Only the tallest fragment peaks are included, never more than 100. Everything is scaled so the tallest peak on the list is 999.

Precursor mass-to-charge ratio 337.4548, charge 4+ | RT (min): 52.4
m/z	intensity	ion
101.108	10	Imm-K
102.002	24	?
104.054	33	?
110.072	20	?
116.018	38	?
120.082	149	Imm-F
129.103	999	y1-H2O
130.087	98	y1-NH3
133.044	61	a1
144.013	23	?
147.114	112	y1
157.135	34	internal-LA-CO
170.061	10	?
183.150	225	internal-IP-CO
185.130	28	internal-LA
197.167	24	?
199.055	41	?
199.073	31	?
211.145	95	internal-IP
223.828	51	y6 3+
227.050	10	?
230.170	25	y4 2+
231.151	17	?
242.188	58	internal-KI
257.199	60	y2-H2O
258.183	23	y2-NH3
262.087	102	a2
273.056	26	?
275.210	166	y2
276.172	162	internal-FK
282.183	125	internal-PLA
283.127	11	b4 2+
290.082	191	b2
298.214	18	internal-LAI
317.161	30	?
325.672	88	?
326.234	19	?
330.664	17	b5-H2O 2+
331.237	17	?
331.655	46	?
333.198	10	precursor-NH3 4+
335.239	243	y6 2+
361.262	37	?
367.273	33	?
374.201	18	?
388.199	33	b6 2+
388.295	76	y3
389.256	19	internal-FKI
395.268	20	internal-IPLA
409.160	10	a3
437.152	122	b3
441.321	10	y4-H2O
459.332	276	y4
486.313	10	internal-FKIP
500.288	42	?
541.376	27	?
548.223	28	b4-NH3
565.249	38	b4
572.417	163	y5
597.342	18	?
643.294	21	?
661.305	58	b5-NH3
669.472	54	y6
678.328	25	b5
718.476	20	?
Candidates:
  C[Carbamidomethyl]EFKIPLAIKK (very high, 99%)
Mods: carbamidomethylation on C1
Chemical formula: C63H107N15O15S
Mass error: +8.1 ppm
Matched intensity: 85%
Measured neutral mass: 1345.790 Da
Order not shown by the fragments: C1-E2

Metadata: Sample organism: Homo sapiens. Experimental condition: extract: whole proteome; method: triplex SILAC (light/medium/heavy), basic reversed-phase fractionation, Q Exactive; silac mix: light DMSO, medium lenalidomide 1 uM, heavy lenalidomide 10 uM; fraction: 17. The protease here was trypsin. Spectra were acquired by HCD fragmentation.